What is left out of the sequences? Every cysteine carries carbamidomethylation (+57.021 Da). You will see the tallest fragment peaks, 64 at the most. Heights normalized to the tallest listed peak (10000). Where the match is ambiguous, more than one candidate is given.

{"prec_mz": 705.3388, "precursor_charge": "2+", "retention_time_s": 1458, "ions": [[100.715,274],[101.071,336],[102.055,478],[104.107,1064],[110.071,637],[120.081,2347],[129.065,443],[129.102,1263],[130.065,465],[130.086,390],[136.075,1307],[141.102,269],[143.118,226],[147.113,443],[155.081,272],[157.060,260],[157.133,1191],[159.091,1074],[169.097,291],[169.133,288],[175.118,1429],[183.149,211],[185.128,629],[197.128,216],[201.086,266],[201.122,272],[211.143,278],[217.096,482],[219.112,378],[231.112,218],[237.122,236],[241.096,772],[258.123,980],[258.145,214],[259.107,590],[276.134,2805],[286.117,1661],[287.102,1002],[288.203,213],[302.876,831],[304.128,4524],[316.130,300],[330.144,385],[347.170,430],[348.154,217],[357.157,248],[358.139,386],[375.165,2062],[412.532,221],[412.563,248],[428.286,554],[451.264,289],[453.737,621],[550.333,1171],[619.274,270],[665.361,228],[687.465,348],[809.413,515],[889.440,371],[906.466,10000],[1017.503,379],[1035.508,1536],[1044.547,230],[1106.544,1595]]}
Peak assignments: imm(E) = 102.055 | imm(F) = 120.081 | a1 = 129.065 | imm(Y) = 136.075 | internal-PG = 155.081 | b1 = 157.060 | y1 = 175.118 | internal-AE = 201.086 | internal-FA = 219.112 | a2 = 276.134 | b2-H2O = 286.117 | b2-NH3 = 287.102 | y2 = 288.203 | b2 = 304.128 | internal-FAE-H2O = 330.144 | a3 = 347.170 | internal-FAE = 348.154 | b3-H2O = 357.157 | b3-NH3 = 358.139 | b3 = 375.165 | y3 = 451.264 | y8(2+) = 453.737 | y4 = 550.333 | internal-PGSDVY = 619.274 | y5 = 665.361 | y7 = 809.413 | y8-NH3 = 889.440 | y8 = 906.466 | y9-H2O = 1017.503 | y9 = 1035.508 | y10 = 1106.544
Best hit: [Acetyl]-NFAEPGSDVYLR
Reliability: moderate

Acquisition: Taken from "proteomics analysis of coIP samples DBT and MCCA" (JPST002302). The sample was obtained from Mus musculus. Conditions of this sample: treatment: anti-MCCA antibody pull-down. Proteolysis was carried out with trypsin. The mass spectrometer used was Q Exactive, with HCD as the fragmentation method.